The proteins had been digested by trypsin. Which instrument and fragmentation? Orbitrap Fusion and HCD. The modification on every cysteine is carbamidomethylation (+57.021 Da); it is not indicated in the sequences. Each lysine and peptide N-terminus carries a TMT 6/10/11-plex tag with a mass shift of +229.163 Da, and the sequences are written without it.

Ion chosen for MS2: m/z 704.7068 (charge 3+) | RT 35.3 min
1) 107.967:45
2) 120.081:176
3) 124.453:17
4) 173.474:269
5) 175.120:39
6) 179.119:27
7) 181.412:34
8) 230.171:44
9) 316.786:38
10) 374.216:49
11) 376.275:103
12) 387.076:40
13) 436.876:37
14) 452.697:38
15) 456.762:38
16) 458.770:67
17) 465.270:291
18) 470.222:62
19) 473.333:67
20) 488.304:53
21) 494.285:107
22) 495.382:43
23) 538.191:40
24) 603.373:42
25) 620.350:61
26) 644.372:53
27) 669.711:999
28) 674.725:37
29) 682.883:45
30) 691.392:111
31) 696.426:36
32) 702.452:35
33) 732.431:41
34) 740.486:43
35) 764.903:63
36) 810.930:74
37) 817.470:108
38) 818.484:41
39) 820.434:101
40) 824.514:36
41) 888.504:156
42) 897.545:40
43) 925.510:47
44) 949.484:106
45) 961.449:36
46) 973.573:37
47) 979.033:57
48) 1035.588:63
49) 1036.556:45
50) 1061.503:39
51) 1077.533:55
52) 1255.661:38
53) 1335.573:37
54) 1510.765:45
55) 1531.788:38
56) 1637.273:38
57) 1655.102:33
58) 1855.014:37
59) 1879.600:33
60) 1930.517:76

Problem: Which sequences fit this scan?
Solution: M[+15.9949]LLVDAFQEEAFVAGAR - 0.99

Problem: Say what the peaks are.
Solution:
120.081,F immonium
888.504,b(6)
691.392,y(7)
817.470,b(5)
949.484,y(9)
820.434,y(8)
1035.588,b(7)
620.350,y(6)
1077.533,y(10)
374.216,y(4)
230.171,whole tag
603.373,b(3)
175.120,y(1)
824.514,b(6)-CH4SO
702.452,b(4)

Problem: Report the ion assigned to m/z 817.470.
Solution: Ion b(5) is the peak at m/z 817.470: the first 5 residues (MLLVD), charge 1+.

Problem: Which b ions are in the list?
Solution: b3, b4, b5, b6 and b7.

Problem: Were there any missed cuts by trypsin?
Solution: Zero missed sites.

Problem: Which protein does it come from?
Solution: cGMP-dependent protein kinase (CHLRE_12g493250v5, A8JDQ7), residues 206 to 222.